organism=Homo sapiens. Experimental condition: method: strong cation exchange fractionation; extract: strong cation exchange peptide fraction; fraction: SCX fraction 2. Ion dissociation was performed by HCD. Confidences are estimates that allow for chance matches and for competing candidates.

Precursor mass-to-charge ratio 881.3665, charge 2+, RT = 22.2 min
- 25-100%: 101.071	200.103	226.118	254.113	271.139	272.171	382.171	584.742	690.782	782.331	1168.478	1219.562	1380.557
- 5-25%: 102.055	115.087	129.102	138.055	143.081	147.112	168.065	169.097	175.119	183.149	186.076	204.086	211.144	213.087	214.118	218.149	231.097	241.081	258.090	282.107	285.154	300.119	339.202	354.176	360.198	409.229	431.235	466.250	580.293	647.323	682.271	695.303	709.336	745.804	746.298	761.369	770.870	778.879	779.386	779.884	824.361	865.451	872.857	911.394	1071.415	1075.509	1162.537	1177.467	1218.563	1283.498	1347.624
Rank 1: [Gln->pyro-Glu]-QAAQPDPC[Carbamidomethyl]SDENGHPR (prob. 0.99)
Molecular formula: C70H104N24O28S
Calculated monoisotopic mass: 1760.7173 Da
Error: +0.7 ppm
Intensity explained: 68%
Cleavages seen: 13 of 15
From protein: Netrin-1 (NTN1, O95631)
Position in protein: 34-49
Species: Homo sapiens
Observed mass: 1760.718 Da
Ions assigned:
  175.119 y1
  272.171 y2
  409.229 y3
  466.250 y4
  580.293 y5
  709.336 y6
  824.361 y7
  911.394 y8
  1071.415 y9
  1168.478 y10
  584.742 y10(2+)
  1283.498 y11
  1380.557 y12
  690.782 y12(2+)
  254.113 b3
  382.171 b4
  682.271 y12-NH3(2+)
  745.804 y13-H2O(2+)
  746.298 y13-NH3(2+)
  226.118 a3
  354.176 a4
  872.857 p-NH3(2+)
  115.087 AA-CO internal
  143.081 AA internal
  200.103 AQ internal
  213.087 PD internal
  258.090 PC[Carbamidomethyl] internal
  271.139 AAQ internal
  101.071 imm Q
  102.055 imm E